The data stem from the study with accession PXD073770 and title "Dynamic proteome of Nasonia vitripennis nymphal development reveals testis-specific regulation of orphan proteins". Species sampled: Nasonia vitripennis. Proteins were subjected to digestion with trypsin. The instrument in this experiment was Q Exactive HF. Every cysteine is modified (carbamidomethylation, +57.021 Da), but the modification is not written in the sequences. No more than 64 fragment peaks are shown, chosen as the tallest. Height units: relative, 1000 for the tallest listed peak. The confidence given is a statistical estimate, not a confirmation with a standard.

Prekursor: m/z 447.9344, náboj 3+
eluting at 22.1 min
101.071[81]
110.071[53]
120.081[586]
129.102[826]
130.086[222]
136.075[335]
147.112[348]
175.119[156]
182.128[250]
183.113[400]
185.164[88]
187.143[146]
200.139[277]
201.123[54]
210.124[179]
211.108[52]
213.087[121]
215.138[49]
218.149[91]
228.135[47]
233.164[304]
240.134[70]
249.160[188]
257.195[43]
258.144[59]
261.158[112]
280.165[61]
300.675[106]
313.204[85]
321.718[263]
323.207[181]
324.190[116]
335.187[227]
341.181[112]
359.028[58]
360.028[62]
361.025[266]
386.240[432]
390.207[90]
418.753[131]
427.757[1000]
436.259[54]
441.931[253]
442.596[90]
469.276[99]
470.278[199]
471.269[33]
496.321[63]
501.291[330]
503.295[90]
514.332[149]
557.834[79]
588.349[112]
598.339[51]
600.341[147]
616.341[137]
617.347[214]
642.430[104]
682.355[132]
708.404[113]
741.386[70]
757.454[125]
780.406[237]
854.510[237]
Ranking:
1. QVLFPDKKPAAK	confident, 99%
Molecular formula: C63H104N16O16; Theoretical neutral mass: 1340.7816 Da; Precursor error: -0.2 ppm; Share of listed intensity explained: 67%; Cleavages seen: 9 of 11; From protein: dolichyl-diphosphooligosaccharide--protein glycotransferase (100117025, A0A7M7G2K4); Residues: 20-31
Ion assignments: 101.071 = a1+, 120.081 = F immonium, 129.102 = y1-H2O+, 130.086 = y1-NH3+, 147.112 = y1+, 200.139 = a2+, 201.123 = y2-NH3+, 210.124 = b2-H2O+, 211.108 = b2-NH3+, 213.087 = internal PD, 218.149 = y2+, 228.135 = b2+, 233.164 = internal LF-CO, 240.134 = internal PAA, 249.160 = y5-NH3++, 257.195 = internal KK, 261.158 = internal LF, 313.204 = y6-NH3++, 321.718 = y6++, 323.207 = b3-H2O+, 324.190 = b3-NH3+, 341.181 = internal PDK, 386.240 = y4+, 418.753 = y8-H2O++, 427.757 = y8++, 441.931 = precursor-H2O+++, 469.276 = internal PDKK, 470.278 = b4-H2O+, 501.291 = y9++, 514.332 = y5+, 557.834 = y10++, 598.339 = b11++, 642.430 = y6+, 682.355 = b6-H2O+, 757.454 = y7+, 854.510 = y8+